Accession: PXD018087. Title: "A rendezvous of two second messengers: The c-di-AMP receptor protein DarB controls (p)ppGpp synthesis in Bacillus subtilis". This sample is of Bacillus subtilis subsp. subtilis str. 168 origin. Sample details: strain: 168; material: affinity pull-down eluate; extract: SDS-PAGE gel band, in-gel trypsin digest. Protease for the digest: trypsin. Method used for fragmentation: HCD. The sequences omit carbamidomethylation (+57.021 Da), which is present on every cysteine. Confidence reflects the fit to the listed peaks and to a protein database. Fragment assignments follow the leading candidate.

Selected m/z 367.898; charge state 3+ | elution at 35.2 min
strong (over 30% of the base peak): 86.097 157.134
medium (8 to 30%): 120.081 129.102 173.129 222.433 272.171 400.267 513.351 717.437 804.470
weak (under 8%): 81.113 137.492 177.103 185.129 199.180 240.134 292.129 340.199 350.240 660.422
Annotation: 272.171 = y(2) +PR; 400.267 = y(3) +K; 513.351 = y(4) +L; 660.422 = y(5) +F; 717.437 = y(6) +G; 804.470 = y(7) +S; 185.129 = b(2) +AL; 157.134 = a(2); 292.129 = internal SGF; 86.097 = immonium L/I; 120.081 = immonium F
Best hit: ALLSGFLKPR 99%
Modifications: none
Molecular formula: C52H88N14O12
Backbone bonds with an ion: 7 of 9
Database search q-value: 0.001
Observed mass: 1100.672 Da
Order taken from the database: A1-L2, P9-R10